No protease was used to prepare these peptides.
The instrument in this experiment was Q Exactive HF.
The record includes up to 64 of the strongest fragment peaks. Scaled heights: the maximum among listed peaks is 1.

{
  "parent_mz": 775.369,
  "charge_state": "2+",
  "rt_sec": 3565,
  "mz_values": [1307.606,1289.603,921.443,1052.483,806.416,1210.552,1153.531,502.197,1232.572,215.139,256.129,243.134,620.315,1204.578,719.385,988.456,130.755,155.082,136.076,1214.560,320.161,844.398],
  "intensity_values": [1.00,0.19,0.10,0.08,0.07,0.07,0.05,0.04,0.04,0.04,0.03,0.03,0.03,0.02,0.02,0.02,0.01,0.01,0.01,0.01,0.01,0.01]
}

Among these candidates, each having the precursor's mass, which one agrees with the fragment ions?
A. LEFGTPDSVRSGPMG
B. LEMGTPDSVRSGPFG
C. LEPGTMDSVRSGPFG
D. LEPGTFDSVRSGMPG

Choice C (LEPGTMDSVRSGPFG).

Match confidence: 0.99
Peak identities: internal PG (155.082), a2 (215.139), b2 (243.134), internal PGT (256.129), y3 (320.161), internal PGTMD (502.197), y6 (620.315), y7 (719.385), y8 (806.416), y9 (921.443), y10 (1052.483), y11 (1153.531), y12 (1210.552), y13-18 (1289.603), y13 (1307.606)